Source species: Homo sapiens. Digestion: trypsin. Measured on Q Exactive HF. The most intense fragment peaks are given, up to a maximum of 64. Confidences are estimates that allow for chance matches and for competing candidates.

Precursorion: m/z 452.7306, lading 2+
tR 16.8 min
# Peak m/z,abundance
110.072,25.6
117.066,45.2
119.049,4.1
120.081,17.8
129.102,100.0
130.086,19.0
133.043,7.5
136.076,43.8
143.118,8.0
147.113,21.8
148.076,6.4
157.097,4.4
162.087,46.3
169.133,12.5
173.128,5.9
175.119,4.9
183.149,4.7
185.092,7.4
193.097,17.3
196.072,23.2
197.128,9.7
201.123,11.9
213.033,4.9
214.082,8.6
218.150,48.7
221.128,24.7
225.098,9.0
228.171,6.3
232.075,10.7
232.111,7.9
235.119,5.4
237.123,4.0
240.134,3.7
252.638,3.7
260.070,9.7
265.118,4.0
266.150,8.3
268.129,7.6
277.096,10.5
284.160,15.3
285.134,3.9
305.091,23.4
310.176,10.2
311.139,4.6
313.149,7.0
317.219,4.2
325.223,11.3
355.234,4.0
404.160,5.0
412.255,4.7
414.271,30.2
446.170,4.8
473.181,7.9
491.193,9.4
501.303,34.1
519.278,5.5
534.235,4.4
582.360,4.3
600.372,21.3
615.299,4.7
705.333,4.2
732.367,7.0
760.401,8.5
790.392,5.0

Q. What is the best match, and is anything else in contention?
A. [Carbamidomethyl]-SC[Carbamidomethyl]VSPVKA (0.85)

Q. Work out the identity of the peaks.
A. y2 = 218.150, y3 = 317.219, y4 = 414.271, y5 = 501.303, y6 = 600.372, y7 = 760.401, b2 = 305.091, b3 = 404.160, b4 = 491.193, y2-NH3 = 201.123, y6-H2O = 582.360, b4-H2O = 473.181, a1 = 117.066, a2 = 277.096, int VSP-H2O = 266.150, int VSP = 284.160, int PVK = 325.223, int SPVK = 412.255, immonium C(cam) = 133.043

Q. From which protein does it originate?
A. Antileukoproteinase (SLPI, P03973), residues 125 to 132.